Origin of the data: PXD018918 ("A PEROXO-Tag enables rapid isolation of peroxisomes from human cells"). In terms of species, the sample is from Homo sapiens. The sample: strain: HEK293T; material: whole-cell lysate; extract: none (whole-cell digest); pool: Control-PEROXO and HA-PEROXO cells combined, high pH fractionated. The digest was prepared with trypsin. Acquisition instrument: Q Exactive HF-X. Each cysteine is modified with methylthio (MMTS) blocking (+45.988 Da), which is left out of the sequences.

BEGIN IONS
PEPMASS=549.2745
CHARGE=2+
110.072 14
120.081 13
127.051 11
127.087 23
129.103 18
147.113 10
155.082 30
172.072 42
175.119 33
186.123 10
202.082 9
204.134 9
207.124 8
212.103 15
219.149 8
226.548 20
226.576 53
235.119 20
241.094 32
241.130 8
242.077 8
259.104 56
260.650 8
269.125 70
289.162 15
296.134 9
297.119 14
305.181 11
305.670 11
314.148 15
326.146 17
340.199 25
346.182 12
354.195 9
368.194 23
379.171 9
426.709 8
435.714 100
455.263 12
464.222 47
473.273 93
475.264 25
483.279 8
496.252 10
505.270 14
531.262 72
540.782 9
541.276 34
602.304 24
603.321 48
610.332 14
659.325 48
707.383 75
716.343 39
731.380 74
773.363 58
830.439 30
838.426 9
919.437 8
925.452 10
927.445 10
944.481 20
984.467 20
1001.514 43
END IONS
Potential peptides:
* LGGPGGGAGGAGGGR - 99%
Mods: none | Elemental formula: C43H72N18O16 | Monoisotopic mass: 1096.5374 Da | Explained intensity: 37% | Backbone bonds with an ion: 11 of 14 | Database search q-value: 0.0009 | From protein: Nuclear factor of activated T-cells, cytoplasmic 4 (NFATC4, Q14934) | Measured neutral mass: 1096.534 Da | Order not fixed by the main ion series: G9-A11
Interpreted peaks:
mz,ion
172.072,GGG internal
175.119,y(1)
212.103,GGP internal
269.125,GGPG internal
289.162,y(3)
346.182,y(4)
435.714,y(12)^2+
464.222,y(13)^2+
496.252,b(7)
531.262,y(7)
602.304,y(8)
659.325,y(9)
716.343,y(10)
773.363,y(11)
927.445,y(13)
984.467,y(14)